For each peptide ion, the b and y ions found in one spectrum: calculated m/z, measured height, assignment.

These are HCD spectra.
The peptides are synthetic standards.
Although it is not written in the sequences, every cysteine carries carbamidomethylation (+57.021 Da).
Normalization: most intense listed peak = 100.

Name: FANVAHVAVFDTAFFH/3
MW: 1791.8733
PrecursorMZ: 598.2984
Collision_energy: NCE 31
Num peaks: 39
156.0768 100 y1
219.1128 51 b2
303.1452 59 y2
311.6528 3 y5^2
320.6637 14 b6^2
333.1557 18 b3
370.1979 14 b7^2
405.7165 15 b8^2
432.2242 3 b4
442.7005 1 y7^2
450.2136 30 y3
455.2507 3 b9^2
503.2613 4 b5
521.2507 21 y4
528.7849 1 b10^2
586.2984 1 b11^2
622.2984 30 y5
636.8222 3 b12^2
640.3202 15 b6
645.8170 10 y11^2
672.3408 1 b13^2
681.3355 8 y12^2
730.8697 4 y13^2
737.3253 27 y6
739.3886 11 b7
787.8912 16 y14^2
810.4257 29 b8
823.4097 15 y15^2
884.3937 23 y7
909.4941 20 b9
983.4622 9 y8
1054.4993 17 y9
1153.5676 8 y10
1171.5895 2 b11
1272.6372 3 b12
1290.6266 3 y11
1343.6743 2 b13
1361.6637 1 y12
1490.7427 1 b14

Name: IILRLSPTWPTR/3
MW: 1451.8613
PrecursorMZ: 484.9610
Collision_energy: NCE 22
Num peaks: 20
175.1190 15 y1
187.1133 15 y3^2
227.1754 18 b2
276.1666 3 y2
280.1530 7 y4^2
348.7420 7 b6^2
373.2194 59 y3
379.2032 8 y6^2
397.2683 4 b7^2
422.7192 2 y7^2
447.7922 5 b8^2
540.8318 33 b9^2
559.2987 23 y4
613.8538 100 y10^2
660.3464 6 y5
670.3959 29 y11^2
696.4767 14 b6
757.3992 8 y6
894.5771 22 b8
1080.6564 3 b9

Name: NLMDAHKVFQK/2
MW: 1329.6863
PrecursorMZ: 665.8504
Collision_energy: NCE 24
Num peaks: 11
147.1128 43 y1
228.1343 47 b2
422.2398 32 y3
474.2017 40 b4
552.2869 95 y9^2
592.7977 82 b10^2
608.8290 49 y10^2
786.4621 40 y6
909.4611 44 b8
972.5261 75 y8
1103.5667 100 y9

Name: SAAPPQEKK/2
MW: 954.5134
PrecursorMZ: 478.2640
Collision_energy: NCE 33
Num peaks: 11
147.1128 25 y1
159.0764 60 b2
230.1135 18 b3
275.2078 11 y2
315.1845 6 y5^2
363.7109 74 y6^2
399.2294 10 y7^2
532.3090 5 y4
629.3617 54 y5
726.4145 100 y6
797.4516 22 y7

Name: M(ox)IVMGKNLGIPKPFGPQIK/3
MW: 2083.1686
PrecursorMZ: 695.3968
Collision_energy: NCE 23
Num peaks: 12
147.1128 63 y1
261.1267 47 b2
360.1952 62 b3
506.3029 84 y9^2
704.9192 24 y13^2
786.4509 63 y7
862.9976 74 y16^2
912.5319 100 y17^2
960.5005 37 b9
969.5388 25 b18^2
1011.5986 47 y9
1073.5846 62 b10

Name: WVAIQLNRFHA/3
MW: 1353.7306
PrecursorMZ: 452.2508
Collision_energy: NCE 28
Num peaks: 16
227.1139 27 y2
286.1550 13 b2
357.1921 5 b3
374.1823 7 y3
379.2088 6 y6^2
443.2381 54 y7^2
470.2762 4 b4
491.2851 14 b8^2
499.7802 55 y8^2
530.2834 7 y4
535.2987 100 y9^2
584.8329 62 y10^2
644.3263 39 y5
757.4104 66 y6
885.4689 59 y7
998.5530 12 y8

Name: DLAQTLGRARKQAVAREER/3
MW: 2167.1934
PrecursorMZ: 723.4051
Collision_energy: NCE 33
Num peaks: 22
175.1190 100 y1
229.1183 20 b2
300.1554 6 b3
304.1616 42 y2
428.2140 1 b4
433.2041 4 y3
529.2617 2 b5
541.8069 10 b10^2
543.8044 4 y9^2
605.8544 6 b11^2
657.3735 4 y11^2
660.3423 3 y5
705.4022 4 b13^2
754.9364 3 b14^2
759.4108 2 y6
790.4550 4 b15^2
820.4768 3 y14^2
868.5056 21 b16^2
926.5054 5 b9
933.0269 26 b17^2
997.5482 32 b18^2
1086.6014 2 y9

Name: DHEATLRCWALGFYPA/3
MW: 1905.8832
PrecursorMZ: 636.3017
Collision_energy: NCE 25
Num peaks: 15
187.1077 100 y2
253.0931 4 b2
350.1711 8 y3
382.1357 2 b3
453.1729 1 b4
585.2615 5 b9^2
620.7800 14 b10^2
677.3221 16 b11^2
705.8328 73 b12^2
779.3670 62 b13^2
823.4057 2 b7
860.8987 26 b14^2
1240.5527 2 b10
1410.6583 3 b12
1557.7267 1 b13

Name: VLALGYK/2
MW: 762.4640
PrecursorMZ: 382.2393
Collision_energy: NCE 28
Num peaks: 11
147.1128 7 y1
213.1598 23 b2
276.1630 1 y5^2
284.1969 4 b3
310.1761 8 y2
332.7050 1 y6^2
367.1976 20 y3
397.2809 1 b4
480.2816 16 y4
551.3188 100 y5
664.4028 39 y6

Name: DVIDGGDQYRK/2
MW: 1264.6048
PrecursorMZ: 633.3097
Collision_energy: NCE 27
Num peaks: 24
147.1128 3 y1
215.1026 63 b2
303.2139 3 y2
328.1867 13 b3
383.6957 1 y6^2
412.2065 23 y7^2
443.2137 9 b4
466.2773 3 y3
469.7200 29 y8^2
500.2351 2 b5
526.2620 100 y9^2
557.2566 1 b6
560.2569 1 b10^2
575.7962 17 y10^2
594.3358 17 y4
672.2835 4 b7
709.3628 3 y5
766.3842 8 y6
800.3421 1 b8
823.4057 36 y7
938.4326 60 y8
963.4054 1 b9
1051.5167 21 y9
1119.5065 2 b10

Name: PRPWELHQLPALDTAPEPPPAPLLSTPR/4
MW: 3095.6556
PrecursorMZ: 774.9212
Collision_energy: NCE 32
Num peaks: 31
175.1190 6 y1
254.1611 5 b2
272.1717 2 y2
392.2398 5 y7^2
460.2514 4 y4
476.2847 6 y9^2
522.7723 7 b8^2
524.8111 53 y10^2
552.2949 2 b14^3
573.3355 100 y5
573.3375 100 y11^2
579.3143 9 b9^2
663.3593 12 b11^2
666.3358 4 b5
719.9013 9 b12^2
748.3918 9 b20^3
777.4148 16 b13^2
779.4199 5 b6
783.4723 12 y7
827.9387 10 b14^2
863.4572 26 b15^2
916.4788 7 b7
951.5622 27 y9
976.5049 23 b17^2
1044.5374 3 b8
1048.6150 18 y10
1145.6677 16 y11
1157.6025 14 b21^2
1157.6215 14 b9
1159.6288 4 y22^2
1371.7631 4 y13

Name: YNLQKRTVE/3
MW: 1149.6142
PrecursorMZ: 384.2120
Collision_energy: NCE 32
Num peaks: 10
148.0604 94 y1
247.1288 9 y2
278.1135 14 b2
380.7192 11 y6^2
437.2613 33 y7^2
494.2827 33 y8^2
504.2776 33 y4
632.3726 91 y5
760.4312 100 y6
873.5153 5 y7